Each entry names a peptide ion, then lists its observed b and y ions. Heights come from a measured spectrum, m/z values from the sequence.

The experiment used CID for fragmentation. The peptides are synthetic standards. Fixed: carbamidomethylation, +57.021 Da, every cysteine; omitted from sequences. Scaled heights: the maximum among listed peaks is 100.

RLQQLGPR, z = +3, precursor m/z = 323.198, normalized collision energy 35
165.100 [2%] y3^2+ | 175.119 [6%] y1 | 199.629 [7%] b3^2+ | 221.642 [14%] y4^2+ |
263.658 [79%] b4^2+ | 272.172 [15%] y2 | 285.672 [5%] y5^2+ | 329.193 [100%] y3 |
348.711 [30%] b6^2+ | 349.701 [9%] y6^2+ | 398.251 [21%] b3 | 442.277 [85%] y4 |
526.310 [78%] b4

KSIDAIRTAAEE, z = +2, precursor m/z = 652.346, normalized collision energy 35
216.134 [4%] b2 | 277.103 [7%] y2 | 329.218 [5%] b3 | 348.140 [4%] y3 |
419.177 [2%] y4 | 443.261 [4%] b8^2+ | 444.245 [24%] b4 | 478.780 [13%] b9^2+ |
488.241 [5%] y9^2+ | 514.298 [16%] b10^2+ | 515.282 [20%] b5 | 520.225 [13%] y5 |
544.783 [22%] y10^2+ | 578.820 [100%] b11^2+ | 588.299 [24%] y11^2+ | 628.366 [20%] b6 |
676.326 [22%] y6 | 784.468 [16%] b7 | 789.410 [18%] y7 | 860.447 [53%] y8 |
885.515 [9%] b8 | 956.552 [13%] b9 | 975.474 [27%] y9 | 1027.589 [25%] b10 |
1088.558 [29%] y10 | 1156.632 [15%] b11 | 1175.590 [60%] y11

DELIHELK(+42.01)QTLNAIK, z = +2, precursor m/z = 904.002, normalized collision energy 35
260.197 [2%] y2 | 331.234 [10%] y3 | 358.161 [15%] b3 | 425.719 [2%] b7^2+ |
445.277 [14%] y4 | 471.245 [7%] b4 | 479.290 [1%] y8^2+ | 510.772 [4%] b8^2+ |
535.832 [2%] y9^2+ | 558.361 [9%] y5 | 574.801 [6%] b9^2+ | 600.353 [5%] y10^2+ |
608.304 [16%] b5 | 625.325 [13%] b10^2+ | 659.409 [28%] y6 | 668.883 [70%] y11^2+ |
681.867 [8%] b11^2+ | 725.425 [18%] y12^2+ | 737.346 [31%] b6 | 738.888 [12%] b12^2+ |
774.407 [100%] b13^2+ | 781.967 [23%] y13^2+ | 787.467 [29%] y7 | 830.949 [18%] b14^2+ |
846.488 [34%] y14^2+ | 850.430 [38%] b7 | 957.573 [31%] y8 | 1020.536 [37%] b8 |
1070.657 [41%] y9 | 1148.595 [34%] b9 | 1199.699 [42%] y10 | 1249.642 [18%] b10 |
1336.758 [47%] y11 | 1362.726 [14%] b11 | 1449.842 [6%] y12 | 1476.769 [9%] b12 |
1547.806 [21%] b13 | 1562.927 [5%] y13 | 1660.891 [19%] b14

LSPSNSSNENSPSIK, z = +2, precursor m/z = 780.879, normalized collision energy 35
444.282 [3%] y4 | 531.314 [2%] y5 | 645.357 [2%] y6 | 680.821 [100%] y13^2+ |
724.337 [4%] y14^2+ | 888.442 [2%] y8 | 975.474 [3%] y9 | 1062.506 [3%] y10 |
1117.476 [1%] b11 | 1176.549 [2%] y11

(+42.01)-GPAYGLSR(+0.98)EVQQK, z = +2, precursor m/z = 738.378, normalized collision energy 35
268.129 [36%] b3 | 275.171 [19%] y2 | 403.230 [72%] y3 | 431.193 [38%] b4 |
487.733 [2%] b9^2+ | 488.214 [84%] b5 | 494.775 [2%] y8^2+ | 502.298 [62%] y4 |
523.285 [1%] y9^2+ | 537.267 [1%] b10^2+ | 601.298 [72%] b6 | 604.817 [14%] y10^2+ |
631.341 [64%] y5 | 665.325 [3%] b12^2+ | 688.330 [83%] b7 | 788.426 [31%] y6 |
845.415 [9%] b8 | 875.458 [66%] y7 | 974.458 [51%] b9 | 988.542 [17%] y8 |
1045.564 [74%] y9 | 1073.526 [100%] b10 | 1201.585 [12%] b11 | 1208.627 [14%] y10 |
1329.643 [21%] b12

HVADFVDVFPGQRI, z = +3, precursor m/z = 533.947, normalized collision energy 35
285.672 [38%] y5^2+ | 288.203 [1%] y2 | 335.171 [2%] b6^2+ | 359.206 [22%] y6^2+ |
392.685 [4%] b7^2+ | 408.740 [2%] y7^2+ | 416.262 [2%] y3 | 442.219 [53%] b8^2+ |
466.253 [2%] y8^2+ | 473.283 [9%] y4 | 515.753 [76%] b9^2+ | 564.280 [5%] b10^2+ |
570.336 [100%] y5 | 656.820 [2%] b12^2+ | 669.336 [4%] b6 | 717.404 [18%] y6 |
734.870 [5%] b13^2+ | 784.362 [18%] b7 | 883.431 [38%] b8 | 931.500 [2%] y8 |
1030.568 [14%] y9

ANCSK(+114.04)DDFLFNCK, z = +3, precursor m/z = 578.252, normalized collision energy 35
186.087 [4%] b2 | 284.631 [4%] y4^2+ | 307.143 [3%] y2 | 341.173 [7%] y5^2+ |
346.118 [8%] b3 | 395.661 [3%] b6^2+ | 414.707 [7%] y6^2+ | 421.186 [20%] y3 |
433.150 [3%] b4 | 453.175 [8%] b7^2+ | 472.221 [6%] y7^2+ | 526.709 [23%] b8^2+ |
529.734 [7%] y8^2+ | 568.255 [100%] y4 | 583.251 [2%] b9^2+ | 650.803 [7%] y9^2+ |
656.785 [12%] b10^2+ | 675.288 [7%] b5 | 681.339 [36%] y5 | 694.319 [28%] y10^2+ |
713.806 [2%] b11^2+ | 774.334 [57%] y11^2+ | 790.315 [2%] b6 | 793.822 [5%] b12^2+ |
828.407 [7%] y6 | 831.356 [2%] y12^2+ | 905.342 [4%] b7 | 943.434 [4%] y7 |
1052.410 [5%] b8 | 1058.461 [2%] y8 | 1165.494 [2%] b9

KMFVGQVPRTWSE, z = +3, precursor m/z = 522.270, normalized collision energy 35
148.060 [3%] y1 | 235.092 [10%] y2 | 260.143 [4%] b2 | 346.183 [11%] b6^2+ |
388.190 [41%] y6^2+ | 395.718 [34%] b7^2+ | 421.172 [1%] y3 | 437.725 [6%] y7^2+ |
444.244 [1%] b8^2+ | 501.754 [3%] y8^2+ | 506.280 [6%] b4 | 563.301 [3%] b5 |
572.818 [4%] b10^2+ | 653.333 [1%] y11^2+ | 665.858 [73%] b11^2+ | 691.360 [41%] b6 |
709.374 [100%] b12^2+ | 718.853 [4%] y12^2+ | 775.373 [87%] y6 | 790.428 [23%] b7 |
874.442 [3%] y7

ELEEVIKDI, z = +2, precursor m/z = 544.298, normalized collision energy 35
243.134 [6%] b2 | 244.658 [5%] y4^2+ | 247.129 [33%] y2 | 358.713 [8%] y6^2+ |
372.177 [3%] b3 | 375.224 [100%] y3 | 423.234 [2%] y7^2+ | 478.750 [12%] b8^2+ |
488.308 [71%] y4 | 501.219 [5%] b4 | 587.376 [28%] y5 | 600.288 [19%] b5 |
713.372 [36%] b6 | 716.419 [23%] y6 | 841.467 [24%] b7 | 845.461 [22%] y7 |
956.494 [29%] b8 | 958.546 [1%] y8